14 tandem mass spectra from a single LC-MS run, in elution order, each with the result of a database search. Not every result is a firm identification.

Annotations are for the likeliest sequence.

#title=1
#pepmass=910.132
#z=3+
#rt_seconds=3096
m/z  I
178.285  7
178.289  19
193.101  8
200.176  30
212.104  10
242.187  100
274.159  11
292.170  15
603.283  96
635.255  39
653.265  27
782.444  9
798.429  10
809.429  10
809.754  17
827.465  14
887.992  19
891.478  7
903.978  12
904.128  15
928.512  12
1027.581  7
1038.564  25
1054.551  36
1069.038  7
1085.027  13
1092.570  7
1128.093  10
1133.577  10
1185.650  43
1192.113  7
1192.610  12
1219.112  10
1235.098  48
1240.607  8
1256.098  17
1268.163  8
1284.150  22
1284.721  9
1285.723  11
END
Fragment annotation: -
Peptide: unknown

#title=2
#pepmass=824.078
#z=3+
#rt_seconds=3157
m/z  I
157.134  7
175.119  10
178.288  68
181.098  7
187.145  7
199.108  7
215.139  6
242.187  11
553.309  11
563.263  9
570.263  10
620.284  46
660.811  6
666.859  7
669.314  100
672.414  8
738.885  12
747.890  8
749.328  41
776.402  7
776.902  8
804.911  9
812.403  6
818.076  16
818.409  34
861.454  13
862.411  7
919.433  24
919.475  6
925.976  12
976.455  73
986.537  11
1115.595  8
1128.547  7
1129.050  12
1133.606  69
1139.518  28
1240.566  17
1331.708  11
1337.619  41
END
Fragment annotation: y1 +R at 175.12, y8 at 976.46, y9 +Y at 1139.52, y9 2+ at 570.26, y10 +T at 1240.57
Peptide: E[Methyl]EIFGPVMSILTYESEDEVIR (0.20); or EE[Methyl]IFGPVMSILTYESEDEVIR (0.20)

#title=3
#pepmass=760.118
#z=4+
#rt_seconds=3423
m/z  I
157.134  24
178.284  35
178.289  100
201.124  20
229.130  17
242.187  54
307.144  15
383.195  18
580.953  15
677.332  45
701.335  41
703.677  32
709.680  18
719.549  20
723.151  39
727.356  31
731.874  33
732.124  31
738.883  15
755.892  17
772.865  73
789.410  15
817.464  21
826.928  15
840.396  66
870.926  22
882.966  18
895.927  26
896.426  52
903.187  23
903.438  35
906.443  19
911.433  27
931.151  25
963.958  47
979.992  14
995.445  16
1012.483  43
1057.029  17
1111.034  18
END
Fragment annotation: y2 +C[Carbamidomethyl]K at 307.14, y6 at 677.33, y7 +Y at 840.40, y8 +A at 911.43, y9 +T at 1012.48, b12 2+ at 701.34, b13 2+ +E[Methyl] at 772.87, b15 2+ +PV at 870.93, b15 3+ at 580.95, b16 2+ +A at 906.44, b17 2+ +D at 963.96, b19 3+ +VT at 709.68, int. PVAD at 383.20
Peptide: RFDETGHSQIMVE[Methyl]PVADVTAYGVVDC[Carbamidomethyl]K (0.35)

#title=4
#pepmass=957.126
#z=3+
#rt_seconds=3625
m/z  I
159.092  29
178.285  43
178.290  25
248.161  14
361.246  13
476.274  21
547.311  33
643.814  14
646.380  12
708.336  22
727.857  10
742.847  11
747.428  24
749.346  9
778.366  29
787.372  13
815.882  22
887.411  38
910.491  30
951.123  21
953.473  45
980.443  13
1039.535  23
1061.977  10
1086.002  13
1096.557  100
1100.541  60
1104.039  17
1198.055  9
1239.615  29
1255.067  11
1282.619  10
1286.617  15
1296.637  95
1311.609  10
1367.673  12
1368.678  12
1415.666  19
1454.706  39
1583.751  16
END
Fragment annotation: y2 +TK at 248.16, y3 +I at 361.25, y4 +D at 476.27, y5 +A at 547.31, y6 +V at 646.38, y7 +T at 747.43, y8 +Y at 910.49, y9 +E at 1039.54, y10 +G at 1096.56, y11 +E[Methyl] at 1239.62, y12 +G at 1296.64, y13 +A at 1367.67, y14 +S at 1454.71, y14 2+ at 727.86, y15 +E at 1583.75, b10 at 953.47, b11 +F at 1100.54, b12 +W at 1286.62, b12 2+ at 643.81, b13 +E at 1415.67, b13 2+ at 708.34, b15 2+ +SA at 787.37, b16 2+ +G at 815.88, b17 2+ +E[Methyl] at 887.41, b19 2+ +GE at 980.44, b20 2+ +Y at 1061.98, b24 2+ at 1255.07, b25 2+ +I at 1311.61, y22-H2O 2+ at 1198.06, b14-H2O 2+ at 742.85, b15-H2O 2+ at 778.37, p-H2O 3+ at 951.12, immonium W at 159.09, y13 iso1 at 1368.68
Peptide: AAGEKPENGVFWESAGE[Methyl]GEYTVADITK (0.90)
Molecular formula: C127H189N31O45
Bonds covered: 16 of 26
Protein match: Chaperone protein HtpG (htpG, P0A6Z5)

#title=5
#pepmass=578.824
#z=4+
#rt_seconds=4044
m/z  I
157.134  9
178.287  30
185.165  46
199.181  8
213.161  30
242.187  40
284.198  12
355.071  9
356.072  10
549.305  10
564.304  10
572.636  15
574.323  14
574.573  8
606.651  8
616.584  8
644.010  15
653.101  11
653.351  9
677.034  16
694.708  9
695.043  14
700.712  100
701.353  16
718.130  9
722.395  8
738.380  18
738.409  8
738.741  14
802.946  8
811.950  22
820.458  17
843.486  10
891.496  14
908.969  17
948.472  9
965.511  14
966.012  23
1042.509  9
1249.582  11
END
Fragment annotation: y4 at 549.31, y7 +GTL at 820.46, y8 +A at 891.50, y16 2+ at 908.97, y17 2+ +I at 965.51, y17 3+ at 644.01, y18 3+ +V at 677.03, y19 3+ +A at 700.71, y20 3+ +L at 738.41, b2 +VL at 213.16, b3 +A at 284.20, y2-H2O at 242.19, a2 at 185.17, p-H2O 4+ at 574.32, p-NH3 4+ at 574.57, y20 3+ iso1 at 738.74, y17 2+ iso1 at 966.01
Peptide: VLAVIGM[Oxidation]LHDKDIAGTLAW[Dioxidation]LK (0.35)

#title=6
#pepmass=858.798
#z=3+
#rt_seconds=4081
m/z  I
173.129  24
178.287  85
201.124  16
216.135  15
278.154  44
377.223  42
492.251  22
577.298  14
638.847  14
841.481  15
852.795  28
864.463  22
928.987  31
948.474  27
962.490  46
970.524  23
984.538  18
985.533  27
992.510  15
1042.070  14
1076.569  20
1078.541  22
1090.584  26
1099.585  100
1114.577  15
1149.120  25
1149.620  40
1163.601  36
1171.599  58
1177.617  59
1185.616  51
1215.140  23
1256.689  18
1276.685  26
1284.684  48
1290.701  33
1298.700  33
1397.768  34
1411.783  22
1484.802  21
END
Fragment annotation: -
Peptide: unknown

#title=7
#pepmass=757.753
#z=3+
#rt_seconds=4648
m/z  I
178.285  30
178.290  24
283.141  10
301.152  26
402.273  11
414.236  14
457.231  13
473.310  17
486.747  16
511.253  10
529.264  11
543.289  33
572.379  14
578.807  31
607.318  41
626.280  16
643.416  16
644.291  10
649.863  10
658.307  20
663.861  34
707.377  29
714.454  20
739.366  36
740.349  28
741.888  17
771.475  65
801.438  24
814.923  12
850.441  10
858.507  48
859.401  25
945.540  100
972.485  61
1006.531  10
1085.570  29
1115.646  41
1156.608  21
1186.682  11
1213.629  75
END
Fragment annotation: y4 at 402.27, y5 +A at 473.31, y6 +V at 572.38, y7 +A at 643.42, y8 +A at 714.45, y9 +G at 771.48, y10 +S at 858.51, y11 +S at 945.54, y13 +GI at 1115.65, y14 +A at 1186.68, b7 at 859.40, b8 +I at 972.49, b8 2+ at 486.75, b9 +L at 1085.57, b9 2+ at 543.29, b10 +A at 1156.61, b10 2+ at 578.81, b11 +G at 1213.63, b11 2+ at 607.32, b12 2+ +I at 663.86, b13 2+ +S at 707.38, b16 2+ +SGA at 814.92, b17 2+ +A at 850.44, b21 2+ at 1006.53, b14-H2O 2+ at 741.89
Peptide: RLME[Methyl]EEGILAGISSGAAVAAALK (0.25); or RLMEEE[Methyl]GILAGISSGAAVAAALK (0.25); or RLMEE[Methyl]EGILAGISSGAAVAAALK (0.25); or R[Methyl]LMEEEGILAGISSGAAVAAALK (0.15)
Protein match: Cysteine synthase A (cysK, P0ABK6)

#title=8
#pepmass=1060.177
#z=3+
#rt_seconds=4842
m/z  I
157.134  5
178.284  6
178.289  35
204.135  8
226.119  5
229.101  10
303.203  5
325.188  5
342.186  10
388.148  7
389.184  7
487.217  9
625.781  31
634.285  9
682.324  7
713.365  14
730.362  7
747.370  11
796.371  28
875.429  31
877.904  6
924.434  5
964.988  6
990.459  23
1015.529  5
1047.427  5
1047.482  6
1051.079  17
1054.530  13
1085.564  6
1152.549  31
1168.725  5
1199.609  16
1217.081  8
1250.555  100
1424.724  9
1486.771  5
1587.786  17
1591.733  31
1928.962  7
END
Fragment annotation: y2 +GK at 204.14, y3 +V at 303.20, y11 at 1250.56, y11 2+ at 625.78, y12 2+ +I at 682.32, y14 +PM at 1591.73, y14 2+ at 796.37, y15 2+ +Y at 877.90, y17 2+ +PQ at 990.46, y18 2+ +N at 1047.48, y20 2+ +PL at 1152.55, b4 at 388.15, b5 +V at 487.22, b6 +F at 634.29, b7 +L at 747.37, b8 +Q at 875.43, b10 +PL at 1085.56, b11 +N at 1199.61, b13 +PQ at 1424.72, b14 +Y at 1587.79, b17 +PMI at 1928.96, int. QP at 226.12, int. PM at 229.10, int. PLN at 325.19, int. PMI at 342.19, int. PQY at 389.18, int. PLNPQY at 713.37, int. PQYPMI at 730.36
Peptide: DSGQVFLQPLNPQYPMIPC[Carbamidomethyl]NESC[Propionamide]SVVGK (0.35)

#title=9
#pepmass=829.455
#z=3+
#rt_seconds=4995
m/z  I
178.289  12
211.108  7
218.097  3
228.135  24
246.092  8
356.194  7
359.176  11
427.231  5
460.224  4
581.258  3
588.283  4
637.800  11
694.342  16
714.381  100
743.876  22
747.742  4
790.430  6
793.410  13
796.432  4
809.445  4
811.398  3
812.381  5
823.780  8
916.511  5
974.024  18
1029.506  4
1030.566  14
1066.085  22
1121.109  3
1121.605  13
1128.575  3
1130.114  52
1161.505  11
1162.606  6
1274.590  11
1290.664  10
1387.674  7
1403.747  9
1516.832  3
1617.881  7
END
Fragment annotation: y9 at 1162.61, y10 +Q at 1290.66, y11 +L at 1403.75, y12 +L at 1516.83, y13 +T at 1617.88, y13 2+ at 809.45, y15 2+ +TI at 916.51, y16 2+ +D at 974.02, y17 2+ +I at 1030.57, y18 2+ +A at 1066.09, y19 2+ +Q at 1130.11, y20 3+ +Q at 796.43, b2 +VQ at 228.14, b3 +Q at 356.19, b4 +A at 427.23, y19-H2O 2+ at 1121.11, y19-NH3 2+ at 1121.61, b2-NH3 at 211.11, p-NH3 3+ at 823.78
Peptide: VQQAIDTITLLQMEIE[Methyl]ELKEK (0.20); or VQQAIDTITLLQME[Methyl]IEELKEK (0.20); or VQQAIDTITLLQMEIEE[Methyl]LKEK (0.20); or VQQAIDTITLLQMEIEELKE[Methyl]K (0.20)
Protein match: Cell division protein ZapB (zapB, P0AF38)

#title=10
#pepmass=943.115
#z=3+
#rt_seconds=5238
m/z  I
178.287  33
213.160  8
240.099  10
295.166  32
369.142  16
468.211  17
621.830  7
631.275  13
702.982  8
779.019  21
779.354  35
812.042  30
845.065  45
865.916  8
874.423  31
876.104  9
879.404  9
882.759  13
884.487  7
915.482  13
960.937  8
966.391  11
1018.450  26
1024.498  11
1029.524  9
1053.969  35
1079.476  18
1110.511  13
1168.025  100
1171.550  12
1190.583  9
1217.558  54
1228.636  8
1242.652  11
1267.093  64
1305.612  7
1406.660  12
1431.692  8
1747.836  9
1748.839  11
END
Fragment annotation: y2 +LY at 295.17, b15 2+ at 879.40, b16 2+ +Y at 960.94, b17 2+ +D at 1018.45, b18 2+ +A at 1053.97, b19 2+ +L at 1110.51, b20 2+ +D at 1168.03, b21 2+ +V at 1217.56, b22 2+ +V at 1267.09, int. VL at 213.16
Peptide: TYLNGDHVTHPDFM[Oxidation]LYDALDVVLY (0.85)
Molecular formula: C130H187N29O40S
Bonds covered: 8 of 23
Protein match: Glutathione S-transferase class-mu 26 kDa isozyme (P08515)

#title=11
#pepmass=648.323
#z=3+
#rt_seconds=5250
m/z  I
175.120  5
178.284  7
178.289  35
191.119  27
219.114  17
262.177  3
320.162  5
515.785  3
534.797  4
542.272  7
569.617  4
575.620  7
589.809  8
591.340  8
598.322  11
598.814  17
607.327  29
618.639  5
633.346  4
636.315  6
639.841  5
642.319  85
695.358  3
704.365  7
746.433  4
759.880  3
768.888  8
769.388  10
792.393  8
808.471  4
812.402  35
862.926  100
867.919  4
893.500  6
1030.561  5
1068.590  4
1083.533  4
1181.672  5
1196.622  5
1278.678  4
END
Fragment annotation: y5 at 633.35, y6 +L at 746.43, y7 +F at 893.50, y8 +H at 1030.56, y8 2+ at 515.79, y10 +FT at 1278.68, y10 2+ at 639.84, y11 2+ +E at 704.37, y12 2+ +E at 768.89, y13 2+ +S at 812.40, y14 2+ +T at 862.93, y14 3+ at 575.62, b2 +AF at 219.11, b3 +T at 320.16, y11-H2O 2+ at 695.36, y12-H2O 2+ at 759.88, a2 at 191.12, p-H2O 3+ at 642.32, y12 2+ iso1 at 769.39
Peptide: AFTSEEFTHFLE[Methyl]ELTK (0.35); or AFTSEEFTHFLEE[Methyl]LTK (0.35); or AFTSEEFTHFLEELTK[Methyl] (0.05)

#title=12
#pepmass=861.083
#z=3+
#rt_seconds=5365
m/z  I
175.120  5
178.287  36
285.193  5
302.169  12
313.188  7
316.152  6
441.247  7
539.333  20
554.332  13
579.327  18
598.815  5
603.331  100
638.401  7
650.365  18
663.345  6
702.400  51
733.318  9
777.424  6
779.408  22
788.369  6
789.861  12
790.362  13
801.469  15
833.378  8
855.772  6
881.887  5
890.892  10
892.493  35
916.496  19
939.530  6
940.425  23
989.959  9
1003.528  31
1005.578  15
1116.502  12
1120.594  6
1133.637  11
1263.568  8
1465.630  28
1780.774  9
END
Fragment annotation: y1 +R at 175.12, y5 at 603.33, y5 2+ at 302.17, y6 +V at 702.40, y7 +V at 801.47, y8 +D at 916.50, y9 +S at 1003.53, b4 at 313.19, b5 +Q at 441.25, b6 +I at 554.33, b10 at 1116.50, b11 +F at 1263.57, b13 +SD at 1465.63, b16 +LSD at 1780.77, y5-CH4SO at 539.33, y6-CH4SO at 638.40, y9-CH4SO at 939.53, b7-H2O at 650.37, a4 at 285.19, int. SDL at 316.15
Peptide: AAGIQINW[Dioxidation]DDFSDLSDVVPLM[Oxidation]AR (0.85)
Molecular formula: C112H173N29O39S
Bonds covered: 12 of 22
Protein match: Phosphogluconate dehydratase (edd, P0ADF7)

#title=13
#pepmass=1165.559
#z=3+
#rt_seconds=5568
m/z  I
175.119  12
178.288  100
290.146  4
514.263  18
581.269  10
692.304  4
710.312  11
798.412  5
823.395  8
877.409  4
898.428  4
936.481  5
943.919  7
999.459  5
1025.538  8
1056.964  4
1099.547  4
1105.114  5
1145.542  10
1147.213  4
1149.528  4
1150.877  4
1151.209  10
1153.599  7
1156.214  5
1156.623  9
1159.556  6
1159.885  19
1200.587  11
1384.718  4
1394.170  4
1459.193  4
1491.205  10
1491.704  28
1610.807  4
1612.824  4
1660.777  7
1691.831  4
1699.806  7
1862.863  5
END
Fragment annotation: y1 +R at 175.12, y2 +D at 290.15, y4 +QY at 581.27, y5 +E at 710.31, y6 +L at 823.40, y7 +L at 936.48, y8 +Y at 1099.55, y9 +T at 1200.59, y11 +AI at 1384.72, y14 2+ +YPE[Cation:Na] at 898.43, y25 2+ at 1491.21, b4 at 514.26, b7 +GIN at 798.41, b9 +QV at 1025.54, b10 +Q at 1153.60, b15 at 1699.81, b16 +Y at 1862.86, b28 2+ at 1660.78, y5-H2O at 692.30, p-H2O 3+ at 1159.56, p-NH3 3+ at 1159.89, y25 2+ iso1 at 1491.70
Peptide: RIEDGINQVQC[Carbamidomethyl]SVAEYPEAITYLLEQYDR with a sodium ion in place of a proton (+21.982 Da); the site is not settled (0.90)
Protein match: RNA polymerase sigma factor RpoD (rpoD, P00579)

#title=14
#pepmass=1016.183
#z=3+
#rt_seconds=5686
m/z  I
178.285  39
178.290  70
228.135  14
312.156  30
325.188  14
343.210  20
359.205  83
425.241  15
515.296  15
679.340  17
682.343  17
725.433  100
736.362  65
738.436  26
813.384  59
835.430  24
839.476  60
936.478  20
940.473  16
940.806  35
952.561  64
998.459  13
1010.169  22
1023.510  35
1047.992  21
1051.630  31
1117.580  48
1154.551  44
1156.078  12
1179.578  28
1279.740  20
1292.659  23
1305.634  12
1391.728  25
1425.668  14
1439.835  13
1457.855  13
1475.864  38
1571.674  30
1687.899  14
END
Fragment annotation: y3 +PSR at 359.21, y5 +GV at 515.30, y7 +PL at 725.43, y8 +N at 839.48, y9 +L at 952.56, y10 +V at 1051.63, y12 +DI at 1279.74, y14 +PV at 1475.86, y14 2+ at 738.44, y21 2+ at 1117.58, y26 3+ at 940.47, b2 +IN at 228.14, b3 +P at 325.19, b6 +IED at 682.34, b7 +M at 813.38, b14 at 1571.67, y14-H2O at 1457.86, p-H2O 3+ at 1010.17, int. PVD at 312.16, int. PVDI at 425.24, y26 3+ iso1 at 940.81
Peptide: INPIEDMPYDENGT[Dehydrated]PVDIVLNPLGVPSR (0.15); or INPIEDMPYD[Dehydrated]ENGTPVDIVLNPLGVPSR (0.10); or INPIEDMPYDE[Dehydrated]NGTPVDIVLNPLGVPSR (0.10)

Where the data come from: Species sampled: Escherichia coli. Experimental condition: fraction: peptide SEC fraction 7. Enzymatic digestion was performed using trypsin. Fragmentation: HCD; instrument: Orbitrap Fusion Lumos.